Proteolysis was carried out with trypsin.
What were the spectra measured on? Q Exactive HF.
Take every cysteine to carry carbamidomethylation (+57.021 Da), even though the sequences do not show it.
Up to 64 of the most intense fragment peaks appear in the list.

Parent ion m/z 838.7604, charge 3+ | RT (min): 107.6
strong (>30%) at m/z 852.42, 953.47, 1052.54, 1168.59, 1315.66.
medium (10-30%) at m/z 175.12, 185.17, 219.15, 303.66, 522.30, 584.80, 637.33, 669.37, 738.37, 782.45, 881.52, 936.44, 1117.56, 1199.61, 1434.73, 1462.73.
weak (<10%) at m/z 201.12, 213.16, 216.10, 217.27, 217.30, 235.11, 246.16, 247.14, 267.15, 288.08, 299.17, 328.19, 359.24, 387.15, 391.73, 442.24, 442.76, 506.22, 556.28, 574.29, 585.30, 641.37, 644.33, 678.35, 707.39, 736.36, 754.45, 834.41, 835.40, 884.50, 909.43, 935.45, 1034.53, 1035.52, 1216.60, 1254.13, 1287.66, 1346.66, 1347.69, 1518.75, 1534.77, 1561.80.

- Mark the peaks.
  175.12: y1+; 246.16: y2+; 359.24: y3+; 522.30: y4+; 637.33: y5+; 738.37: y6+; 852.42: y7+; 953.47: y8+; 1052.54: y9+; 1199.61: y10+; 1346.66: y11+; 442.24: b4+; 669.37: b6+; 782.45: b7+; 391.73: b7++; 881.52: b8+; 1168.59: b11+; 584.80: b11++; 1315.66: b12+; 1462.73: b13+; 1561.80: b14+; 834.41: y7-H2O+; 835.40: y7-NH3+; 935.45: y8-H2O+; 936.44: y8-NH3+; 1034.53: y9-H2O+; 1035.52: y9-NH3+; 641.37: a6+; 754.45: a7+; 185.17: internal-LV-CO; 201.12: internal-VT; 213.16: internal-LV; 216.10: internal-TN; 219.15: internal-FV-CO; 247.14: internal-FV; 288.08: internal-GDD; 387.15: internal-VGDD

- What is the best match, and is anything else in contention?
  1. LGDRVQLVGDDFFVTNTDYLAR [0.99]

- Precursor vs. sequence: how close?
  We calculate m/z 838.7590, so the error is +1.7 ppm.

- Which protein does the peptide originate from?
  Enolase (eno, Q8DTS9), residues 307 to 328.